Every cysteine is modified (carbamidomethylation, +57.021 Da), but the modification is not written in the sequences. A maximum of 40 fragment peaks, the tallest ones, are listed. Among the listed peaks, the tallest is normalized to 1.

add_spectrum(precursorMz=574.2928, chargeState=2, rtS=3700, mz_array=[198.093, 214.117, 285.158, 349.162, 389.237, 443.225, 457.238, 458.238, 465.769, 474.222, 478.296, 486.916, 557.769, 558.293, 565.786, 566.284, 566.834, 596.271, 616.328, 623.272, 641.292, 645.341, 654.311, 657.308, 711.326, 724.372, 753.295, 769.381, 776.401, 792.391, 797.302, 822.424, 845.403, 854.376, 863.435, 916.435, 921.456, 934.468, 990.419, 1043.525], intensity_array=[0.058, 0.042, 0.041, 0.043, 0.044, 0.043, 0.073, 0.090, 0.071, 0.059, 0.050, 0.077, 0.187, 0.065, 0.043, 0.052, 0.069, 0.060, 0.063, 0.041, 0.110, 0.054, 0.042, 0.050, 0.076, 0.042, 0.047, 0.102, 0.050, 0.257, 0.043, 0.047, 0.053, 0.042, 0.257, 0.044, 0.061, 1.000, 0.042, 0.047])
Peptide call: NVAASFTYKF (almost certain)
Calculated monoisotopic mass: 1146.5710 Da
Cleavages seen: 6 of 9
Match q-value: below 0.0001
Protein match: Iron complex outermembrane recepter protein (SAMN05444388_10522, A0A1M5NIL7)
Location: 800-809
Taxon: Flavobacterium johnsoniae
Order not fixed by the main ion series: N1-V2, Y8-F10
Ions assigned: y3 457.24; y4 558.29; y6 792.39; y7 863.44; y8 934.47; b2 214.12; b3 285.16; b5 443.23; y7-H2O 845.40; precursor-NH3(2+) 565.79; precursor-NH3(2+) M+1 566.28

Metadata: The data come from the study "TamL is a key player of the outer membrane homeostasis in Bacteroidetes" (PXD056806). Biological source: Flavobacterium johnsoniae. Conditions of this sample: medium: CYE medium. Digested with trypsin. Run on timsTOF Pro.